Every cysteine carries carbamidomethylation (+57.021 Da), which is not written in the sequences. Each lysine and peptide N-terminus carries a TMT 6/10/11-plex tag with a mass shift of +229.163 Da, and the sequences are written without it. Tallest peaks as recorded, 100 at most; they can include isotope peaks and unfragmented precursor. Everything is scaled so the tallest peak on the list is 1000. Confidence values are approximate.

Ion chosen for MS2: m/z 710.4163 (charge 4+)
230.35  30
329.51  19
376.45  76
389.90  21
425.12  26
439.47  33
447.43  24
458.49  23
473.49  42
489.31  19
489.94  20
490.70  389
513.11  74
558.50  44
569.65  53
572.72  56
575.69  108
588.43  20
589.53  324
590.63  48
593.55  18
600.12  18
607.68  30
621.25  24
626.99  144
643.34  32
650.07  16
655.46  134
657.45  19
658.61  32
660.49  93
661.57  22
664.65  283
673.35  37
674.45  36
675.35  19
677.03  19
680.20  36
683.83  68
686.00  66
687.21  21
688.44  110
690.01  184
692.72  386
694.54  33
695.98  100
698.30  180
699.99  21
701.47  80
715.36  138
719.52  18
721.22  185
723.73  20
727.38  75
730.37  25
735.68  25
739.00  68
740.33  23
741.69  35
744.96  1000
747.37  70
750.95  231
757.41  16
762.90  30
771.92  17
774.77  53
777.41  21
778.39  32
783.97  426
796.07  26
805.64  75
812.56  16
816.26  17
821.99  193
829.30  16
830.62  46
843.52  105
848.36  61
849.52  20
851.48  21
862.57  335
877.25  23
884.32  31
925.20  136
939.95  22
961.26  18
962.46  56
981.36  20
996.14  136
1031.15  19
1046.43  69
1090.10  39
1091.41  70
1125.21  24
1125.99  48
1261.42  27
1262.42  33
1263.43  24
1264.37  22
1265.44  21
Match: HLIGQVM[Oxidation]IDKNPGITSAVNK, probability 0.99
Mods: oxidation on M7 | Formula: C117[13C]12H219N30[15N]3O35S | Calculated monoisotopic mass: 2837.6406 Da | Intensity explained: 40% | Bond coverage: 8 of 19 | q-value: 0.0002 | Protein: tRNA (guanine(37)-N(1))-methyltransferase (TRMT5, Q32P41) | Species: Homo sapiens | Neutral mass: 2837.636 Da
Peak annotations: y1 at 376.45, y2 at 490.70, y3 at 589.53, y4 at 660.49, b10^2 at 805.64, b11^2 at 862.57, b14^2 at 996.14, b14^3 at 664.65, b15^3 at 698.30, b17^2 at 1125.99, b17^3 at 750.95, b18^3 at 783.97, b19^3 at 821.99, y6-18 at 830.62, b11^3 or b3-18 at 575.69, b9^2 or b13^3 at 626.99, y3+i at 590.63, y4+i at 661.57

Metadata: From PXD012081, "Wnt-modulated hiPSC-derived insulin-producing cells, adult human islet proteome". Sample from Homo sapiens. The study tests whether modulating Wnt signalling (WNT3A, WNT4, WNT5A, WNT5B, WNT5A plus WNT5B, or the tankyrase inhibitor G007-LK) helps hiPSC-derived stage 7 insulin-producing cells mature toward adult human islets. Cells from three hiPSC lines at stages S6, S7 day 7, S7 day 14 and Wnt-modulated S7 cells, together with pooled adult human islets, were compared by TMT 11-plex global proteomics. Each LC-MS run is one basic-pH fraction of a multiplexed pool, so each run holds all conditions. Peptides were generated by digestion with trypsin. Fragmentation by CID; spectra measured on Orbitrap Fusion. Fragment masses are of low resolution, good to about 0.5 m/z.